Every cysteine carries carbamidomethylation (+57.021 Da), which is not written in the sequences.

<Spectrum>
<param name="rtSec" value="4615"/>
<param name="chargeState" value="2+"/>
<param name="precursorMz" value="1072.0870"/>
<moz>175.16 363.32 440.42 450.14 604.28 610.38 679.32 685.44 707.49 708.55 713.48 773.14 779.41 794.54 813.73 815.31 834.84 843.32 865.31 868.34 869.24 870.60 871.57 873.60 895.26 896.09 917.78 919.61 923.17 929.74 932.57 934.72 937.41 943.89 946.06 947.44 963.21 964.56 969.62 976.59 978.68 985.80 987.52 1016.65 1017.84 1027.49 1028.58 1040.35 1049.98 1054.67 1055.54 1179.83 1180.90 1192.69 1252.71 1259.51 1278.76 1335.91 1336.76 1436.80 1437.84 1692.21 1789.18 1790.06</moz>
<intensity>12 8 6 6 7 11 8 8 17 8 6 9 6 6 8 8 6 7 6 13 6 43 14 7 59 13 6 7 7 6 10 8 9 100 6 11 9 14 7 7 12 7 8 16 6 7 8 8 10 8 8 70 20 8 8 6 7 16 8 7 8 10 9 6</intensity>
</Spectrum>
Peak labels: y1 +R = 175.16 | y7 = 870.60 | y8 +V = 969.62 | y10 +PL = 1179.83 | y11 +V = 1278.76 | y12 +G = 1335.91 | y13 +T = 1436.80 | y16 +PAS = 1692.21 | y17 +P = 1789.18 | y17^2 = 895.26 | y18^2 +P = 943.89 | b8 = 707.49 | b11 +TGV = 964.56 | y18-H2O^2 = 934.72 | a8 = 679.32 | b8+i = 708.55 | y7+i = 871.57 | y10+i = 1180.90 | y12+i = 1336.76 | y17+i = 1790.06
Matches:
- AVSPPPASTGVPLVPVQGQWR | 0.99
Elemental formula: C98H155N27O27
Explained intensity: 55%
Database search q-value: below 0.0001
Source protein: Uncharacterized protein (TGME49_320030, A0A125YRH1)
Protein positions: 301-321
Species: Toxoplasma gondii
Order not fixed by the main ion series: A1-S3, P6-S8, P12-L13, P15-W20

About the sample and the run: Source species: Toxoplasma gondii. The peptides result from digestion with trypsin. Spectra from Orbitrap Eclipse. MS2 resolution: low (0.5 m/z tolerance).